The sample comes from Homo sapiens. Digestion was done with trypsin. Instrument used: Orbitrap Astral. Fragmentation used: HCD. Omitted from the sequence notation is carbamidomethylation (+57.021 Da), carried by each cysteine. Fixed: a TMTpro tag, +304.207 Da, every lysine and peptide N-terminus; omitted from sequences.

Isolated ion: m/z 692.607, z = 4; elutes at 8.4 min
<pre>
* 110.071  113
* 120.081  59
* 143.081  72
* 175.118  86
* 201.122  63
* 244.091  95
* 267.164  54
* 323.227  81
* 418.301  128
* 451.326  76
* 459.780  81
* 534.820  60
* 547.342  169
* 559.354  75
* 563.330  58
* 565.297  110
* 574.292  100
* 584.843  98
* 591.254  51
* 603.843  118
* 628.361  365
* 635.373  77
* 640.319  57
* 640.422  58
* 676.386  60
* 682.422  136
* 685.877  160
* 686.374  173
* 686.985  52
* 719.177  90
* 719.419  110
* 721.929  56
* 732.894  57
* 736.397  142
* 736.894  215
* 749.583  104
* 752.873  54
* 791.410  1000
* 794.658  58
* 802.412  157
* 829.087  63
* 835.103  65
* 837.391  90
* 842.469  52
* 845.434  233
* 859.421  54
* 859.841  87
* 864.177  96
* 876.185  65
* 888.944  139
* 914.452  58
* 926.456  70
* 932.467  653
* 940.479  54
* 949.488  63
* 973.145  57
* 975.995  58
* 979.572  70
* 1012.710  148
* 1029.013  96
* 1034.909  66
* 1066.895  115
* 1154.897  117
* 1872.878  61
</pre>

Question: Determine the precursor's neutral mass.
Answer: First m/z − 1.00728, then × 4: 2766.399 Da.

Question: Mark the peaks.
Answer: 143.081 int(AA); 175.118 y1+; 201.122 int(IS); 418.301 b1+; 547.342 b2+; 584.843 y11++; 628.361 y12++; 676.386 b3+; 682.422 y6+; 685.877 y13++; 686.374 y13++ 13C; 736.397 y14++; 736.894 y14++ 13C; 791.410 b4+; 845.434 y16++; 888.944 y17++; 932.467 y18++; 979.572 y9-NH3+

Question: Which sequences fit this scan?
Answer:
* LEEDISSSMTN[+0.9840]STAASRPPVTLR - 0.99

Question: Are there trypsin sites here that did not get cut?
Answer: No.

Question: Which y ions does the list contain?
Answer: y1, y6, y11, y12, y13, y14, y16, y17 and y18.